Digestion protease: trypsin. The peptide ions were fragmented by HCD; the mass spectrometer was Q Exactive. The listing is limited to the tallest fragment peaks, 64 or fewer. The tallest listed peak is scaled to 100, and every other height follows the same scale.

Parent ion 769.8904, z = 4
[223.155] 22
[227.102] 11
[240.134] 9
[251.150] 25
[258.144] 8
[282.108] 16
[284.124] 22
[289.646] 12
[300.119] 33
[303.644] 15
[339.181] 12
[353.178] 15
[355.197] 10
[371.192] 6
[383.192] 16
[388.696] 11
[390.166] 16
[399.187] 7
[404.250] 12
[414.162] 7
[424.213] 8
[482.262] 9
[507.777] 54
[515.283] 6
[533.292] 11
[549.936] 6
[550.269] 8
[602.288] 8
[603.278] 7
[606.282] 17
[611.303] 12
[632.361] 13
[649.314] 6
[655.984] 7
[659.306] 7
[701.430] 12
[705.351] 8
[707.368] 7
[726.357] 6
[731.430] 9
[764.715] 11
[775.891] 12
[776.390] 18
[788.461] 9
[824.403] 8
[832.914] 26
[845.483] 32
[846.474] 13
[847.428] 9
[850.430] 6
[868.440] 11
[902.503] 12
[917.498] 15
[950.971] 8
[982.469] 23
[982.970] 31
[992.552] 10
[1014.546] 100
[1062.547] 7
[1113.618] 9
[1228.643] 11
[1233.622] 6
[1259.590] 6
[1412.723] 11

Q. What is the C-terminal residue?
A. That is lysine (K).

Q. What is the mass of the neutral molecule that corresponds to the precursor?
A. 3075.532 Da, the result of (m/z minus 1.00728) times 4.

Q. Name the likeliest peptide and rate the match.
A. HIAM[Oxidation]HVAASKPEYVNPSDVPADVVEKEK, 99%

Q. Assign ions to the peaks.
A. y3 (404.250) | y4 (533.292) | y5 (632.361) | y6 (731.430) | y8 (917.498) | y9 (1014.546) | y9^2 (507.777) | y10 (1113.618) | y11 (1228.643) | y13 (1412.723) | b2 (251.150) | b5 (606.282) | b5^2 (303.644) | b6 (705.351) | b6^2 (353.178) | b7 (776.390) | b7^2 (388.696) | b8 (847.428) | b8^2 (424.213) | b10 (1062.547) | b13^2 (726.357) | b14^2 (775.891) | b15^2 (832.914) | b18^2 (982.469) | y2-18 (258.144) | y4-18 (515.283) | y17-17^2 (950.971) | b15-17^2 (824.403) | a2 (223.155) | internal PE (227.102) | internal PSD-18 (282.108) | internal PAD (284.124) | internal PSD (300.119) | internal KPE (355.197) | internal DVPA (383.192) | internal PEY (390.166) | internal PSDV (399.187) | internal NPSD (414.162) | internal PADVV (482.262) | internal PEYVN (603.278) | internal PADVVE (611.303) | b18^2 13C (982.970)